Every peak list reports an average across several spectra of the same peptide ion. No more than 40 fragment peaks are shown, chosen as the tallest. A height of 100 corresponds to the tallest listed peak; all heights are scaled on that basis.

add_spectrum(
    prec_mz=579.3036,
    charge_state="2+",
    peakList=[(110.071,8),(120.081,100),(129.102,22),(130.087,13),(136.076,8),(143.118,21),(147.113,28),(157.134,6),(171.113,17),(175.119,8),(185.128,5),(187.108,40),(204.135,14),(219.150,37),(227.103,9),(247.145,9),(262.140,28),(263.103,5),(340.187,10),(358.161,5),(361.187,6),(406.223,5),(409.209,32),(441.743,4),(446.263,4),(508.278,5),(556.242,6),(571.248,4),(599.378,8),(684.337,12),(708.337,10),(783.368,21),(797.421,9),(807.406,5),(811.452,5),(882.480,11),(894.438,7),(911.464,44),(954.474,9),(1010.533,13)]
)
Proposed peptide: FVNILMVDGK with a sodium ion in place of a proton (+21.982 Da); the site is not settled
Confidence: near certain
Protein match: Small ribosomal subunit protein uS7 (rpsG, P02359) | Location: 26-35 | Organism: Escherichia coli
Interpreted peaks:
120.081: Imm-F
911.464: y(8)
187.108: y(2)-NH3
219.150: a(2)
147.113: y(1)
129.102: y(1)-H2O
204.135: y(2)
130.087: y(1)-NH3
1010.533: y(9)
684.337: y(6)
247.145: b(2)
954.474: b(8)
797.421: y(7)
894.438: y(8)-NH3
361.187: b(3)
571.248: y(5)

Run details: Material from Escherichia coli was analysed. Fragment ions were generated by HCD.